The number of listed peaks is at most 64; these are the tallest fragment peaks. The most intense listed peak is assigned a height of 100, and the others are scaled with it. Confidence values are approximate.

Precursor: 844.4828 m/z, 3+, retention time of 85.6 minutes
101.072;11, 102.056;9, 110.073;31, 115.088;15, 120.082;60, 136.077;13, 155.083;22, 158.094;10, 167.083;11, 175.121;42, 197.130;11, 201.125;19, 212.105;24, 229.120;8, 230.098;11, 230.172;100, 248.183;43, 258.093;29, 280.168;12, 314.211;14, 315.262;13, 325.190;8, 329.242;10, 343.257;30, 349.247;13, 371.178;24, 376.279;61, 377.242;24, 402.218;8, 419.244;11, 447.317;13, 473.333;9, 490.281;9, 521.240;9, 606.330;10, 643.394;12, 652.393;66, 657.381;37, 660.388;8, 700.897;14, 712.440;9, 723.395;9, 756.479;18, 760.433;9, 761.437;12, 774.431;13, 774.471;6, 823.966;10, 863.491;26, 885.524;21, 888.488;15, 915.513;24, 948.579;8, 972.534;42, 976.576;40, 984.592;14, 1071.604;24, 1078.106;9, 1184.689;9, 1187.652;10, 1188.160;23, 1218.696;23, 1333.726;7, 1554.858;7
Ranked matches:
* (+229.16)-FPVRLENIDSFVELGQVALR | 0.90
Modifications: a TMT 6/10/11-plex tag on the N-terminus; Chemical formula: C113[13C]4H188N29[15N]O32; Calculated mass: 2530.4110 Da; From protein: Nicastrin (Ncstn, P57716); Protein positions: 351-370; Species: Mus musculus; Observed mass: 2530.427 Da; Stretches of unproven order: P2-I8, G15-L19
Explained peaks: 101.072: imm(Q) | 102.056: imm(E) | 120.082: imm(F) | 158.094: y1-17 | 175.121: y1 | 230.172: cleaved tag | 349.247: a1 | 377.242: b1 | 643.394: y6 | 657.381: b9^2 | 700.897: b10^2 | 712.440: b4-17 | 756.479: y7 | 774.431: b11^2 | 823.966: b12^2 | 885.524: y8 | 888.488: b13^2 | 984.592: y9 | 1078.106: y19^2 | 1218.696: y11 | 1333.726: y12

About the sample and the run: The biological source of the sample is Mus musculus. The digestion used trypsin. Peptides were fragmented with HCD and the spectra were recorded on Q Exactive.